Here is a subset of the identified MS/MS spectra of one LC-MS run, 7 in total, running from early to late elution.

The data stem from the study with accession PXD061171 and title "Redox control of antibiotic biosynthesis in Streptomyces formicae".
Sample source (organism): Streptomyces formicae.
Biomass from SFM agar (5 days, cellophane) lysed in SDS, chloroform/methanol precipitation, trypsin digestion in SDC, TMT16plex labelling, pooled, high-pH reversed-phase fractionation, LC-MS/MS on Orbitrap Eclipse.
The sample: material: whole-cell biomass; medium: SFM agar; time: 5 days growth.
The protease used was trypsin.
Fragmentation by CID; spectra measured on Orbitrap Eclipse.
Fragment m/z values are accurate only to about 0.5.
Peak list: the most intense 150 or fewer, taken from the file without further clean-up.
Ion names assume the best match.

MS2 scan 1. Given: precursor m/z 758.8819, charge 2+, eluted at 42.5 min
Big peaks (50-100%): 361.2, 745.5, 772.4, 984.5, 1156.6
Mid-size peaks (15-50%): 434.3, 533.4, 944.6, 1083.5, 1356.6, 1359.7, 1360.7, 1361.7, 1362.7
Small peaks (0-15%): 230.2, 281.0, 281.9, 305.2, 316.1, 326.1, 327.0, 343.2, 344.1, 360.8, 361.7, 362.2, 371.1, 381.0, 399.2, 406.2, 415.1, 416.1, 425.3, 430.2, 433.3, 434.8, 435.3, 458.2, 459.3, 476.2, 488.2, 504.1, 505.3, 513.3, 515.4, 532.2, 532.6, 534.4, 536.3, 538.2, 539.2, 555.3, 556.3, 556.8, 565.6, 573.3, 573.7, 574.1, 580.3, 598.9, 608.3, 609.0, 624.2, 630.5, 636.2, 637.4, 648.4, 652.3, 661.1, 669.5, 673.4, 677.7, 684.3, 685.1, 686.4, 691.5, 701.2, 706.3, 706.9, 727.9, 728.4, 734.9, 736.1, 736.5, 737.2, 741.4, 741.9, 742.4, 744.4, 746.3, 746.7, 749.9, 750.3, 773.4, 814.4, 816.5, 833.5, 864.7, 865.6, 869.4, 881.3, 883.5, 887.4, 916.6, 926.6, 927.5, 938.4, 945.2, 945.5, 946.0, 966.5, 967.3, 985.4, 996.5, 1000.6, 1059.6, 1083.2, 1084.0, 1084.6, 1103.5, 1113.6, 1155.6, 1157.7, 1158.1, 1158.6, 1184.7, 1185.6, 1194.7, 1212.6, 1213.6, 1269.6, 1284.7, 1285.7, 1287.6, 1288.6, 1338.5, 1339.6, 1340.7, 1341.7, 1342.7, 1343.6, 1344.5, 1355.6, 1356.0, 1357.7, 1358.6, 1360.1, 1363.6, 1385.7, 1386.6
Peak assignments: y3 +GER = 361.2 | y4 +D = 476.2 | y5 +P = 573.3 | y6 +Q = 701.2 | y7 +A = 772.4 | y8 +D = 887.4 | y9 +P = 984.5 | y10 +V = 1083.5 | b1 +[TMTpro]-E = 434.3 | b2 +V = 533.4 | b4 +PD = 745.5 | b5 +A = 816.5 | b6 +Q = 944.6 | b8 +PD = 1156.6 | b10 +GE = 1342.7 | y5-NH3 = 556.3 | a1 = 406.2 | a2 = 505.3 | prec-H2O²⁺ = 749.9 | b2 isotope = 534.4 | b4 isotope = 746.3 | y7 isotope = 773.4 | y9 isotope = 985.4 | b8 isotope = 1157.7 | b10 isotope = 1343.6
Call: [TMTpro]-EVPDAQPDGER
Match probability: 0.99
Next best: nothing close
Modifications: a TMTpro tag on the N-terminus; Calculated mass: 1515.7490 Da; Backbone bonds with an ion: 9 of 10; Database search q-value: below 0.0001; Protein match: Dihydrolipoamide dehydrogenase (KY5_5052, A0A291QE33); Protein positions: 167-177; Observed mass: 1515.749 Da; Stretches of unproven order: G9-E10

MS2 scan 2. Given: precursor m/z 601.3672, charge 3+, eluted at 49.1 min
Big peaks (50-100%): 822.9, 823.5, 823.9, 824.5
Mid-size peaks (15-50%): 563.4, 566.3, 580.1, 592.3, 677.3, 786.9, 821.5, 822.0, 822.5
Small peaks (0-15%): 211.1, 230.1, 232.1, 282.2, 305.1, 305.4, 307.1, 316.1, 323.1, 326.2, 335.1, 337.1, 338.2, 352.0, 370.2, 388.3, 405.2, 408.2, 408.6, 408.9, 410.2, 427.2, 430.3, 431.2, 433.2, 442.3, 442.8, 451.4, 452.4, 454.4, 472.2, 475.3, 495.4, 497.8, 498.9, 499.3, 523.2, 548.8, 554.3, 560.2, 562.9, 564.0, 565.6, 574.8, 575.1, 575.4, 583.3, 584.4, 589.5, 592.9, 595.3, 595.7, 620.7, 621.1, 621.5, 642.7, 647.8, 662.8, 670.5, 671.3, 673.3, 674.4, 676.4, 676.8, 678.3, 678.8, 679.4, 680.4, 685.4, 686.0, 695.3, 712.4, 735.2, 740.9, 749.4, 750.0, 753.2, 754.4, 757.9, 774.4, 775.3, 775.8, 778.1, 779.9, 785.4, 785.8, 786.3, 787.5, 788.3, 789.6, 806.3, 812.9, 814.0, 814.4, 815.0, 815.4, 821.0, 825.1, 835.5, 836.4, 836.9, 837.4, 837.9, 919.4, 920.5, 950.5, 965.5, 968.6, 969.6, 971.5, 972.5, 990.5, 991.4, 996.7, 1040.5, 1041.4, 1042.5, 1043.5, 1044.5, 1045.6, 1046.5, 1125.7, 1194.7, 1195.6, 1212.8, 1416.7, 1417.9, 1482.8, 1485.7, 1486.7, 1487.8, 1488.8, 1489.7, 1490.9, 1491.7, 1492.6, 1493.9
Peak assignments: y1 +K[TMTpro] = 451.4 | y2²⁺ +K[TMTpro] = 442.3 | y3²⁺ +I = 498.9 | y4²⁺ +E = 563.4 | y5²⁺ +D = 621.1 | y6²⁺ +E = 685.4 | b1 +[TMTpro]-Q = 433.2 | b3 +ED = 677.3 | b4 +E = 806.3 | b5 +I = 919.4 | b6²⁺ or y6-H2O²⁺ = 676.4 | y1 isotope = 452.4 | b3 isotope = 678.3 | b5 isotope = 920.5
Call: [TMTpro]-QEDEIK[TMTpro]K[TMTpro]
Match probability: 0.90
Next best: nothing close
Modifications: a TMTpro tag on the N-terminus, a TMTpro tag on K6 and a TMTpro tag on K7; Calculated mass: 1801.0767 Da; Backbone bonds with an ion: 6 of 6; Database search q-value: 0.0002; Protein match: Glutamine--fructose-6-phosphate aminotransferase [isomerizing] (glmS, A0A291Q8U9); Protein positions: 451-457; Observed mass: 1801.080 Da; Stretches of unproven order: none

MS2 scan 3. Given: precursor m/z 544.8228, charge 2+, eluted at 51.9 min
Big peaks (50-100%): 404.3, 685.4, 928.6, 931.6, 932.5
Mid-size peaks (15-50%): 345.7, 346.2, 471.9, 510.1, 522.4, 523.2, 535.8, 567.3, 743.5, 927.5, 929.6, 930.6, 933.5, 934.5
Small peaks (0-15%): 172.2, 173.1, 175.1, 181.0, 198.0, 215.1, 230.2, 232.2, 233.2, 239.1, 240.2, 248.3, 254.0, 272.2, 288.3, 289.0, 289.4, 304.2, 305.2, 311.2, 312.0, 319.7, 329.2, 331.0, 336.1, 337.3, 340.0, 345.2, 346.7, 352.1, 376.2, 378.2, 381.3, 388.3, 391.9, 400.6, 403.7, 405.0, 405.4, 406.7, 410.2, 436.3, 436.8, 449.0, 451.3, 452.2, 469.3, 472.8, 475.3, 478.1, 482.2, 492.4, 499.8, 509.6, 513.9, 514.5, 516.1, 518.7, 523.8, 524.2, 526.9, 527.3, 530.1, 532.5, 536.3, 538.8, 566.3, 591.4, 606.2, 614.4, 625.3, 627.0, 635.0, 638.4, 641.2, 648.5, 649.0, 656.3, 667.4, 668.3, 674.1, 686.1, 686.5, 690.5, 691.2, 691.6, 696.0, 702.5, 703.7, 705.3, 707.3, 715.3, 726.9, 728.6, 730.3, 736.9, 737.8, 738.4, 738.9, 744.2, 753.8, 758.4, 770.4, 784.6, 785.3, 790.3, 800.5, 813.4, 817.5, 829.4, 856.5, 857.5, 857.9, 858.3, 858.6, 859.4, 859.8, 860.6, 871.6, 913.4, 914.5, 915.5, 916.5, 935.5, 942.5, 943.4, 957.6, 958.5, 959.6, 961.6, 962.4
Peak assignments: y2 +GR = 232.2 | y3 +G = 289.0 | y4 +G = 346.2 | y7 +PLE = 685.4 | b1 +[TMTpro]-V = 404.3 | b3 +PL = 614.4 | b4 +E = 743.5 | b5 +G = 800.5 | b6 +G = 857.5 | b7 +G = 914.5 | y4-NH3 = 329.2 | a1 = 376.2 | prec-H2O²⁺ = 535.8 | b7 isotope = 915.5
Call: [TMTpro]-VPLEGGGR
Match probability: 0.99
Next best: nothing close
Modifications: a TMTpro tag on the N-terminus; Calculated mass: 1087.6310 Da; Backbone bonds with an ion: 6 of 7; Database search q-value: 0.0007; Protein match: DUF3117 domain-containing protein (J4032_06065, A0ABY3WHQ3); Protein positions: 26-33; Observed mass: 1087.631 Da; Stretches of unproven order: P2-L3

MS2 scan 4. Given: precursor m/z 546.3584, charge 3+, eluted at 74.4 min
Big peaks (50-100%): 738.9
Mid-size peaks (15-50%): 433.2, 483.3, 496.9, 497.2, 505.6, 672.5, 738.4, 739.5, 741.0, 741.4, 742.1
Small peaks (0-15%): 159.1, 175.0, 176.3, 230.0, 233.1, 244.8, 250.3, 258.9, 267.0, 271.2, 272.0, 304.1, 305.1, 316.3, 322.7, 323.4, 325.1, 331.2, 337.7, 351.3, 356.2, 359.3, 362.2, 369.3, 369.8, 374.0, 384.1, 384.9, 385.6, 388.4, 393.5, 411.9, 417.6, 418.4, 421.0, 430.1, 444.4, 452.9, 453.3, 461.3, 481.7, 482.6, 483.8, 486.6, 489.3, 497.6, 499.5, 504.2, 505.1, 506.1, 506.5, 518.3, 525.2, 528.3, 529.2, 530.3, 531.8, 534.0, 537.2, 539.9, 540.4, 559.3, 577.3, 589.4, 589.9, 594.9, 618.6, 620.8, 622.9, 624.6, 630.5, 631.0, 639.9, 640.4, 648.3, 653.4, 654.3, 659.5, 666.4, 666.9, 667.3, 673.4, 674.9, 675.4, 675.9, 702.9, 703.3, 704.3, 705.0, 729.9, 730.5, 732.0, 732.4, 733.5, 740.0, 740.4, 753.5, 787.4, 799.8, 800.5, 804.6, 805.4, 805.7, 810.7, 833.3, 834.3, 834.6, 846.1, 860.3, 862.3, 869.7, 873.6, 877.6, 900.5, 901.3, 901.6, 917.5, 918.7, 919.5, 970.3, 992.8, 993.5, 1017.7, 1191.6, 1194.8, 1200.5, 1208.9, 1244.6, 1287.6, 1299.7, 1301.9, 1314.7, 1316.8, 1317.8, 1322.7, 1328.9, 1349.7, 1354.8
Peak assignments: y1 +R = 175.0 | y5 = 559.3 | y6 +I = 672.5 | y7 +D = 787.4 | y8 +L = 900.5 | b1²⁺ +[TMTpro]-K[TMTpro] = 369.3 | b3²⁺ +LD = 483.3 | b4²⁺ +I = 539.9 | b5²⁺ +V = 589.4 | b7²⁺ +TA = 675.4 | b8²⁺ +L = 732.0 | y6 isotope = 673.4
Call: [TMTpro]-K[TMTpro]LDIVTALR
Match probability: 0.90
Next best: nothing close
Modifications: a TMTpro tag on the N-terminus and a TMTpro tag on K1; Calculated mass: 1636.0533 Da; Backbone bonds with an ion: 7 of 8; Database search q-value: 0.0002; Protein match: Cation-transporting ATPase, E1-E2 family (KY5_0641c, A0A291Q1R7); Protein positions: 547-555; Observed mass: 1636.053 Da; Stretches of unproven order: T6-A7

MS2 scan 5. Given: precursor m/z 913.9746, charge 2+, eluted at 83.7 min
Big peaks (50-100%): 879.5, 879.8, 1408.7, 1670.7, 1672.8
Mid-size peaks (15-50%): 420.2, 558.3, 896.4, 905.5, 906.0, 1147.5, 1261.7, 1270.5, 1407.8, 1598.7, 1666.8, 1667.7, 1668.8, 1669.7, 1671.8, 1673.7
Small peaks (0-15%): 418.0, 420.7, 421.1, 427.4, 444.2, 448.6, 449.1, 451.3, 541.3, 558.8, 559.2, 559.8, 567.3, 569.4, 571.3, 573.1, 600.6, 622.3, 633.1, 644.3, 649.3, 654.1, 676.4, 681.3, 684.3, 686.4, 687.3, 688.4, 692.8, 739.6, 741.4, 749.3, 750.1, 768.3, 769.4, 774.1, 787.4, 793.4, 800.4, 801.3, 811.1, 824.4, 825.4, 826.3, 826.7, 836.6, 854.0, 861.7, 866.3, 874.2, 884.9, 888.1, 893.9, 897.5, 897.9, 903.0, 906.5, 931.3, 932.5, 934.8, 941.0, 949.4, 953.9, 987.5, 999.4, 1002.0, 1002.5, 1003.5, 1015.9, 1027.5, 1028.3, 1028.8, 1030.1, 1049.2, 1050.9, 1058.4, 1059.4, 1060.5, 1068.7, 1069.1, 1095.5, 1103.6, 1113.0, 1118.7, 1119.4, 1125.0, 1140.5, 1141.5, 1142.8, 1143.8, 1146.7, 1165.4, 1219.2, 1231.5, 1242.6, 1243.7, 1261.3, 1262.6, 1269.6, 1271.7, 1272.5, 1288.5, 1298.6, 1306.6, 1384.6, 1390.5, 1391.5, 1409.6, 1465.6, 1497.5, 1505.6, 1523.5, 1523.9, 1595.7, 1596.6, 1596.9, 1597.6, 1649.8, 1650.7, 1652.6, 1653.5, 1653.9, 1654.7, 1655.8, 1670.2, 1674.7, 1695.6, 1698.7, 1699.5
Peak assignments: y4 = 444.2 | y5 +N = 558.3 | y6 +E = 687.3 | y7 +I = 800.4 | y9 +AM = 1002.5 | y10 +G = 1059.4 | y11 +S = 1146.7 | y13 +FN = 1407.8 | b1 +[TMTpro]-D = 420.2 | b2 +F = 567.3 | b3 +N = 681.3 | b4 +S = 768.3 | b5 +G = 825.4 | b6 +A = 896.4 | b7 +M = 1027.5 | b8 +I = 1140.5 | b9 +E = 1269.6 | b12 +NIV = 1595.7 | y12-H2O = 1242.6 | b6-NH3 = 879.5 | y6 isotope = 688.4 | b4 isotope = 769.4 | b6 isotope = 897.5 | b7 isotope = 1028.3 | b12 isotope = 1596.6
Call: [TMTpro]-DFNSGAMIENIVGR
Match probability: 0.99
Next best: nothing close
Modifications: a TMTpro tag on the N-terminus; Calculated mass: 1825.9317 Da; Backbone bonds with an ion: 11 of 13; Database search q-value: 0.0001; Protein match: AAA ATPase forming ring-shaped complexes (arc, A0A291Q4L0); Protein positions: 490-503; Observed mass: 1825.935 Da; Stretches of unproven order: I11-V12, G13-R14

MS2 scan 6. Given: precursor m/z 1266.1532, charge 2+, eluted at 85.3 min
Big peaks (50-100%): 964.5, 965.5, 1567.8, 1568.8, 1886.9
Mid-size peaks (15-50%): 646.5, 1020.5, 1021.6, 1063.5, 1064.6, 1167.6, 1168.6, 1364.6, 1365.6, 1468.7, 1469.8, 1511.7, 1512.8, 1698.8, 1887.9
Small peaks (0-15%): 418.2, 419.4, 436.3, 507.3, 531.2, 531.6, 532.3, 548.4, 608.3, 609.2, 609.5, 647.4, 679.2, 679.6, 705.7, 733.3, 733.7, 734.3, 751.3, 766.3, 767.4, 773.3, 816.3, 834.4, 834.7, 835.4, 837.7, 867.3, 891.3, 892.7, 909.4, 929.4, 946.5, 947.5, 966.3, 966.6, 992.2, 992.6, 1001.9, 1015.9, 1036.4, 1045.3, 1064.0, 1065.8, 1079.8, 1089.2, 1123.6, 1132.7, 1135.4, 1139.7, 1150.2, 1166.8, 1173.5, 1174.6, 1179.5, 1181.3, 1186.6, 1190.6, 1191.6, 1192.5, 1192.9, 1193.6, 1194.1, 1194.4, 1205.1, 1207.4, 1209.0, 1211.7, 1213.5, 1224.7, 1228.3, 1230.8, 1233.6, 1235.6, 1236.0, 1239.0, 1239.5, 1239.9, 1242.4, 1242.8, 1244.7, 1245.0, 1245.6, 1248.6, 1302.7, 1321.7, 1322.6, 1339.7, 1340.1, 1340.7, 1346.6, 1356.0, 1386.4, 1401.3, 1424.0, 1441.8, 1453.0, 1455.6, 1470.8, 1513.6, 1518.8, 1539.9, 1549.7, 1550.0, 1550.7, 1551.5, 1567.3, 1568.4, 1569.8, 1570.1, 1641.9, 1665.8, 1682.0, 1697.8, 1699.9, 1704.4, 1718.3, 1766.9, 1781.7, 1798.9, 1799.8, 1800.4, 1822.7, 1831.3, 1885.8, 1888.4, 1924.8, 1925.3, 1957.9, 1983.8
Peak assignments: y4 = 507.3 | y5 +T = 608.3 | y7 +SA = 766.3 | y9 +PT = 964.5 | y10 +V = 1063.5 | y10²⁺ = 532.3 | y11 +E = 1192.5 | y13 +TA = 1364.6 | y14 +F = 1511.7 | y16 +GE = 1697.8 | y17 +T = 1798.9 | y18 +S = 1885.8 | b1 +[TMTpro]-L = 418.2 | b3 +LD = 646.5 | b7 = 1020.5 | b8 +F = 1167.6 | b10 +TA = 1339.7 | b11 +E = 1468.7 | b12 +V = 1567.8 | y9-NH3 = 947.5 | y11-H2O = 1174.6 | b10-H2O = 1321.7 | a7 = 992.6 | b1 isotope = 419.4 | y5 isotope = 609.2 | b3 isotope = 647.4 | y7 isotope = 767.4 | y9 isotope = 965.5 | y14 isotope = 1512.8 | y17 isotope = 1799.8
Call: [TMTpro]-LLDSTGEFTAEVPTSATGQFR
Match probability: 0.99
Next best: nothing close
Modifications: a TMTpro tag on the N-terminus; Calculated mass: 2530.2876 Da; Backbone bonds with an ion: 12 of 20; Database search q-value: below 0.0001; Observed mass: 2530.292 Da; Stretches of unproven order: L2-D3, G6-E7, T9-A10, P13-T14, S15-A16, G18-R21

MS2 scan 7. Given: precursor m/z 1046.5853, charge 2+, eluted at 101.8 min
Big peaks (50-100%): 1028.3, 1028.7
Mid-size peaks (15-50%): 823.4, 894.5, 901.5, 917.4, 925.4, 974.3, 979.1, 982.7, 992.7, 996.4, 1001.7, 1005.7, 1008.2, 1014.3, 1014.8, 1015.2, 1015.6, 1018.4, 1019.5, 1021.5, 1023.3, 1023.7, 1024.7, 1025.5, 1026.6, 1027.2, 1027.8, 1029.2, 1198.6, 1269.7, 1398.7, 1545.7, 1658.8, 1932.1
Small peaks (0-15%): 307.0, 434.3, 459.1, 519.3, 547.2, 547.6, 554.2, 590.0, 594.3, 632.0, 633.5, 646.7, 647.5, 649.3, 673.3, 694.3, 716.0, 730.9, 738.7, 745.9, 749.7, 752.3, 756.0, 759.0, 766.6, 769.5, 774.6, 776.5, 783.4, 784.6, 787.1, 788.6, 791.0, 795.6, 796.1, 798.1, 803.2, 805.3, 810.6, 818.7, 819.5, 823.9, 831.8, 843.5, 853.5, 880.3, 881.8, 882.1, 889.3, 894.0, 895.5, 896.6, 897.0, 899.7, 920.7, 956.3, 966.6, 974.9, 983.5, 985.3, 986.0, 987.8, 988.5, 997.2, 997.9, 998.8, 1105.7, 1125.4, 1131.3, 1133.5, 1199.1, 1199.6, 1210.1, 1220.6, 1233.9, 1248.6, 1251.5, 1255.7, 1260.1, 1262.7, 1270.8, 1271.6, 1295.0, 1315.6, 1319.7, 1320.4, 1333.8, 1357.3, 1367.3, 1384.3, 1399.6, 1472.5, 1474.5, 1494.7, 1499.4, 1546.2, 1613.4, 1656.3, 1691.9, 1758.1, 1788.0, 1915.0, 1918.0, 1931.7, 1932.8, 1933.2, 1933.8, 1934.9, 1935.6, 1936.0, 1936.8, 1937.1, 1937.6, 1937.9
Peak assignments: y9 = 901.5 | y12 +PTV = 1198.6 | y13 +A = 1269.7 | y14 +E = 1398.7 | y15 +F = 1545.7 | y16 +L = 1658.8 | b1 +[TMTpro]-E = 434.3 | b3 +LF = 694.3 | b4 +E = 823.4 | b5 +A = 894.5 | b9 = 1262.7 | b10 +A = 1333.8 | b16 = 1918.0 | b4-H2O = 805.3 | b10-H2O = 1315.6 | a2 = 519.3 | b5 isotope = 895.5 | y13 isotope = 1270.8 | y14 isotope = 1399.6
Call: [TMTpro]-ELFEAPTVAALSGVLDR
Match probability: 0.99
Next best: nothing close
Modifications: a TMTpro tag on the N-terminus; Calculated mass: 2091.1537 Da; Backbone bonds with an ion: 9 of 16; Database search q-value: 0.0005; Protein match: Siderophore biosynthesis non-ribosomal peptide synthetase modules, Bacillibactin synthetase component F (KY5_0656c, A0A291Q2H8); Protein positions: 1021-1037; Observed mass: 2091.156 Da; Stretches of unproven order: P6-V8, L11-D16